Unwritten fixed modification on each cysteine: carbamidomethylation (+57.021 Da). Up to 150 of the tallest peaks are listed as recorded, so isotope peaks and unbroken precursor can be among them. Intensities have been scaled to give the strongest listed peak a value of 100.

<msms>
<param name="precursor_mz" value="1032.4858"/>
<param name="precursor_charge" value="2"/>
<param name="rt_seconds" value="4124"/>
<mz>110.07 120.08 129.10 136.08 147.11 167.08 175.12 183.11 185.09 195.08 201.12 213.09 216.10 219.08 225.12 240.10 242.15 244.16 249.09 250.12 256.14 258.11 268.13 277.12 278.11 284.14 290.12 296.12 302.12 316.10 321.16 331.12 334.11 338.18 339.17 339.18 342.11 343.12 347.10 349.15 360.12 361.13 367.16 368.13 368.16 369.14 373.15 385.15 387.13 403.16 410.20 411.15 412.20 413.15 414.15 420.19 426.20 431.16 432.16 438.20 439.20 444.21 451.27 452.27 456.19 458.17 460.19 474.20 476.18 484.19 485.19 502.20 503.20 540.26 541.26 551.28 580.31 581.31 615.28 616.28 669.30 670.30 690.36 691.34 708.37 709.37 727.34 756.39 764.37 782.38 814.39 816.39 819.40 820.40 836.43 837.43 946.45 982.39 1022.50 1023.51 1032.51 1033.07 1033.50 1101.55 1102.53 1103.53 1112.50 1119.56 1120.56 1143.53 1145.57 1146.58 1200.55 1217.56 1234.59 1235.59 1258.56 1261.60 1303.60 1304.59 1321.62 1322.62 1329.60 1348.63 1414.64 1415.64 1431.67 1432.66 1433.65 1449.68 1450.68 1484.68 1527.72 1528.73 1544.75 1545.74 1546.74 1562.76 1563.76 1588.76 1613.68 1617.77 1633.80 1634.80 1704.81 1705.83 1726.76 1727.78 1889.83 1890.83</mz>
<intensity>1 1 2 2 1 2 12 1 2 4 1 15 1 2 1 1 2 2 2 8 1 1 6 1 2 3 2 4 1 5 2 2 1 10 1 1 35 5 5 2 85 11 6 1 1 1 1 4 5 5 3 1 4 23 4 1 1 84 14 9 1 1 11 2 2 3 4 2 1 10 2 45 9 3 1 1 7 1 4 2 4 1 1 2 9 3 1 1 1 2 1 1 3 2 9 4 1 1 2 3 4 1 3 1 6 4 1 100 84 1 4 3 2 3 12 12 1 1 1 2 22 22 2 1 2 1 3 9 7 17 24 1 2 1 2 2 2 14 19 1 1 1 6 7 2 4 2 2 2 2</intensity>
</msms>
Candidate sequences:
1. [Acetyl]-EGMAALQSDPWQQELYR [99%]
Modifications: acetylation on the N-terminus
Precursor error: +7.4 ppm
Share of listed intensity explained: 85%
Cleavages seen: 14 of 16
Taxon: Homo sapiens
Order not shown by the fragments: E1-M3
Matched peaks:
- y_1, 175.12
- y_2, 338.18
- y_3, 451.27
- y_4, 580.31
- y_5, 708.37
- y_6, 836.43
- y_7, 1022.50
- y_8, 1119.56
- y_9, 1234.59
- y_10, 1321.62
- y_11, 1449.68
- y_12, 1562.76
- y_13, 1633.80
- b_3, 360.12
- b_4, 431.16
- b_5, 502.20
- b_6, 615.28
- b_14, 1613.68
- b_15, 1726.76
- b_16, 1889.83
- y_2-NH3, 321.16
- y_5-H2O, 690.36
- y_5-NH3, 691.34
- y_6-NH3, 819.40
- y_8-H2O, 1101.55
- y_8-NH3, 1102.53
- y_8-H2O(2+), 551.28
- y_9-NH3, 1217.56
- y_10-H2O, 1303.60
- y_10-NH3, 1304.59
- y_11-H2O, 1431.67
- y_11-NH3, 1432.66
- y_12-H2O, 1544.75
- y_12-NH3, 1545.74
- b_3-H2O, 342.11
- b_4-H2O, 413.15
- b_5-H2O, 484.19
- a_4, 403.16
- a_5, 474.20
- int DP-CO, 185.09
- int DP, 213.09
- int QS, 216.10
- int QE-H2O, 240.10
- int LQ, 242.15
- int PW-CO, 256.14
- int QE, 258.11
- int PW, 284.14
- int QSD, 331.12
- int PWQ, 412.20
- int LQSD, 444.21
- int PWQQ, 540.26
- int PWQQE, 669.30
- int PWQQEL, 782.38
- Y immonium, 136.08
- y_2 isotope, 339.18
- b_3-H2O isotope, 343.12
- b_3 isotope, 361.13
- b_4-H2O isotope, 414.15
- b_4 isotope, 432.16
- y_3 isotope, 452.27
- b_5-H2O isotope, 485.19
- b_5 isotope, 503.20
- int PWQQ isotope, 541.26
- y_4 isotope, 581.31
- b_6 isotope, 616.28
- int PWQQE isotope, 670.30
- y_5 isotope, 709.37
- y_6-NH3 isotope, 820.40
- y_6 isotope, 837.43
- y_7 isotope, 1023.51
- y_8-NH3 isotope, 1103.53
- y_8 isotope, 1120.56
- y_9 isotope, 1235.59
- y_10 isotope, 1322.62
- y_11-NH3 isotope, 1433.65
- y_11 isotope, 1450.68
- y_12-NH3 isotope, 1546.74
- y_12 isotope, 1563.76
- y_13 isotope, 1634.80
- b_15 isotope, 1727.78
- b_16 isotope, 1890.83

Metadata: The biological material was derived from Homo sapiens. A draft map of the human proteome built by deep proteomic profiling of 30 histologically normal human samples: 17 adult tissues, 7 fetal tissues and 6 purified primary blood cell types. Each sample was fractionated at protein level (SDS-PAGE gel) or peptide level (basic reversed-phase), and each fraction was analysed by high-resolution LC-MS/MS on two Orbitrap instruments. Sample details: clinical group: histologically normal; time: adult; material: heart; extract: SDS-PAGE gel protein fractionation; method: gel fractionation, LTQ Orbitrap Elite; fraction: 11. Digestion was done with trypsin. The method of fragmentation was HCD.